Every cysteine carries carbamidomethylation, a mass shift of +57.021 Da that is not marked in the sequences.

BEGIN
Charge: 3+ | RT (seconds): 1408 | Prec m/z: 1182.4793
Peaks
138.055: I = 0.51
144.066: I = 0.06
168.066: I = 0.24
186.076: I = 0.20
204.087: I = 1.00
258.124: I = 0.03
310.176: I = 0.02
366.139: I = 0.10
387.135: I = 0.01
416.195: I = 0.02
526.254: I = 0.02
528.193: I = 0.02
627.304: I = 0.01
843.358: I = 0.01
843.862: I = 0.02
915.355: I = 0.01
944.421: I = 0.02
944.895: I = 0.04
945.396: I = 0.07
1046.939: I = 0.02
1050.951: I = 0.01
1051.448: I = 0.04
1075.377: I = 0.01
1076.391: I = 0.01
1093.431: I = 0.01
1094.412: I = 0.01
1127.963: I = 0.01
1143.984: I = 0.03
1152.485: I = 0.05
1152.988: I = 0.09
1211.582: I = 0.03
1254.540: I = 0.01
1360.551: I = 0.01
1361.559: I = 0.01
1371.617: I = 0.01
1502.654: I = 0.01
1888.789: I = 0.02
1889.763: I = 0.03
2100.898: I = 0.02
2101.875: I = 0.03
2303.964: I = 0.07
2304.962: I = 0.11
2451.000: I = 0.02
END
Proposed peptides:
1. AWGTPCEMCPAVNTSEYK, glycosylated (about 1445 Da of glycan, composition uncertain) (probable, 90%)
Labelled peaks: 204.087 is HexNAc oxonium, 138.055 is HexNAc fragment oxonium, 168.066 is HexNAc-2H2O oxonium, 186.076 is HexNAc-H2O oxonium, 2304.962 is Y1 isotope, 366.139 is HexHexNAc oxonium, 1152.988 is Y1++ isotope, 2303.964 is Y1, 144.066 is HexNAc fragment oxonium, 1152.485 is Y1++, 258.124 is b2, 528.193 is Hex2HexNAc oxonium, 2100.898 is Y0, 526.254 is y4, 843.862 is y14++ isotope, 416.195 is b4, 310.176 is y2, 1361.559 is b12 isotope, 387.135 is int. PCE, 1050.951 is Y0++, 843.358 is y14++, 915.355 is b8-H2O, 1360.551 is b12, 627.304 is y5, 1075.377 is b9-H2O

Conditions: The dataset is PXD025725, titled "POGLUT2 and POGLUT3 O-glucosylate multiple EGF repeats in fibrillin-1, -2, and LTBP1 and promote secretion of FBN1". The sample material stems from Homo sapiens. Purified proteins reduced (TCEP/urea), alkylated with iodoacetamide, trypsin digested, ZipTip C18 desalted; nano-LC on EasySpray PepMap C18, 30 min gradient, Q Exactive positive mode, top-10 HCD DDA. Recorded for this sample: strain: HEK293T; material: recombinant protein purified from conditioned medium; genotype: wild type; protein: FBN1 C-terminal fragment. The digestion used trypsin. Run on Q Exactive, fragmented with HCD.